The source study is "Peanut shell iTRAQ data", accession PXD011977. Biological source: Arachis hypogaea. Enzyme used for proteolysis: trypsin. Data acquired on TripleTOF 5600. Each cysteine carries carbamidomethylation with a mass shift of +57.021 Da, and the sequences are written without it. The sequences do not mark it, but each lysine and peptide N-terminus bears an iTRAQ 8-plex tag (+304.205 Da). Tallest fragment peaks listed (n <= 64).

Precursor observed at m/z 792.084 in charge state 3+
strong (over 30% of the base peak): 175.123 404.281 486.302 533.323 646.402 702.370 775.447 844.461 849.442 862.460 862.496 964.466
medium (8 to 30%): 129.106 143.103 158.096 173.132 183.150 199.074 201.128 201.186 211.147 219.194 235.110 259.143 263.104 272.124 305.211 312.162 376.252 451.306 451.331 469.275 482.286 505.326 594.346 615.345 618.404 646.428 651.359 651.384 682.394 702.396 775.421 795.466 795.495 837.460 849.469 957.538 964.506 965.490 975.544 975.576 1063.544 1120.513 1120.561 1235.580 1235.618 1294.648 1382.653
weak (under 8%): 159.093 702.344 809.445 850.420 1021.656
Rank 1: AFAGWGTNEDLIISILGHR, 90%
Modifications: only the fixed ones; Elemental formula: C101[13C]7H168N29[15N]O30; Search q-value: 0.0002; Measured neutral mass: 2373.230 Da
Peak assignments: 862.46: y15++; 376.25: b1+; 594.35: b3+; 682.39: y6+; 795.50: y7+; 651.38: b4+; 837.46: b5+; 482.29: y4+; 159.09: W immonium; 1021.66: y9+